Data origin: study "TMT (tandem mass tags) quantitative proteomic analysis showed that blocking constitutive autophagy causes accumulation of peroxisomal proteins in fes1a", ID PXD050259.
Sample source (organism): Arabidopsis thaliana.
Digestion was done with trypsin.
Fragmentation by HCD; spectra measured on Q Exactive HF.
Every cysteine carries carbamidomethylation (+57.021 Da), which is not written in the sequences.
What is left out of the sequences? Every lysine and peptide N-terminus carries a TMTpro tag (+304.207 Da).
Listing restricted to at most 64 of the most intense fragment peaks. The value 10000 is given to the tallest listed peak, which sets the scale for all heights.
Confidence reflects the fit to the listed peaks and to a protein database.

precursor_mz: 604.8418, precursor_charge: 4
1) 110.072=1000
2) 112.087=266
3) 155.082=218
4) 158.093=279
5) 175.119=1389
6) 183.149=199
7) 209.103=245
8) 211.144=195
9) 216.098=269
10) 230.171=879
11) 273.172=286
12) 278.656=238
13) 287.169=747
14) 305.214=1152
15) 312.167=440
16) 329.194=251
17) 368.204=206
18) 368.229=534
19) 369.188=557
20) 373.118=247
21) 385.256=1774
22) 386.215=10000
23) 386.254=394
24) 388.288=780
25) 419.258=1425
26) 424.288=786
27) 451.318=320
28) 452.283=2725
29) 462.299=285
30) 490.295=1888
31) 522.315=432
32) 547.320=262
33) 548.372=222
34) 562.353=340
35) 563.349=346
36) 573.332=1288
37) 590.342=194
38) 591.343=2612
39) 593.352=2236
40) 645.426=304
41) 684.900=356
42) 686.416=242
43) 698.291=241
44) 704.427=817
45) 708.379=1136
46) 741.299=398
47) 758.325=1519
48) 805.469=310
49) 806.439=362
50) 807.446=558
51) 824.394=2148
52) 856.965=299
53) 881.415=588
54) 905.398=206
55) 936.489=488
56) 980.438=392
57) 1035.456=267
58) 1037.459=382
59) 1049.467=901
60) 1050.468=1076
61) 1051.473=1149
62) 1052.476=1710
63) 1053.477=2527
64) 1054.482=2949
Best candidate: NATLTNEKEVDAHPIR
Confidence: about even
Runners-up: NATLTNEKEVDAHPLR (less likely)
Explained peaks (top candidate):
1) 110.072=1000 [H immonium]
2) 112.087=266 [R-NH3 immonium]
3) 155.082=218 [unknown]
4) 158.093=279 [y1-NH3]
5) 175.119=1389 [y1]
6) 183.149=199 [unknown]
7) 209.103=245 [unknown]
8) 211.144=195 [unknown]
9) 216.098=269 [unknown]
10) 230.171=879 [unknown]
11) 273.172=286 [unknown]
12) 278.656=238 [unknown]
13) 287.169=747 [unknown]
14) 305.214=1152 [cleaved tag]
15) 312.167=440 [unknown]
16) 329.194=251 [unknown]
17) 368.204=206 [unknown]
18) 368.229=534 [y3-NH3]
19) 369.188=557 [unknown]
20) 373.118=247 [unknown]
21) 385.256=1774 [y3]
22) 386.215=10000 [unknown]
23) 386.254=394 [unknown]
24) 388.288=780 [unknown]
25) 419.258=1425 [b1]
26) 424.288=786 [unknown]
27) 451.318=320 [unknown]
28) 452.283=2725 [unknown]
29) 462.299=285 [a2]
30) 490.295=1888 [b2]
31) 522.315=432 [y4]
32) 547.320=262 [unknown]
33) 548.372=222 [unknown]
34) 562.353=340 [unknown]
35) 563.349=346 [a3]
36) 573.332=1288 [b3-H2O]
37) 590.342=194 [unknown]
38) 591.343=2612 [b3]
39) 593.352=2236 [y5]
40) 645.426=304 [unknown]
41) 684.900=356 [y9^2]
42) 686.416=242 [b4-H2O]
43) 698.291=241 [unknown]
44) 704.427=817 [b4]
45) 708.379=1136 [y6]
46) 741.299=398 [unknown]
47) 758.325=1519 [unknown]
48) 805.469=310 [b5]
49) 806.439=362 [y11^2]
50) 807.446=558 [y7]
51) 824.394=2148 [unknown]
52) 856.965=299 [y12^2]
53) 881.415=588 [unknown]
54) 905.398=206 [unknown]
55) 936.489=488 [y8]
56) 980.438=392 [unknown]
57) 1035.456=267 [unknown]
58) 1037.459=382 [unknown]
59) 1049.467=901 [unknown]
60) 1050.468=1076 [unknown]
61) 1051.473=1149 [unknown]
62) 1052.476=1710 [unknown]
63) 1053.477=2527 [unknown]
64) 1054.482=2949 [unknown]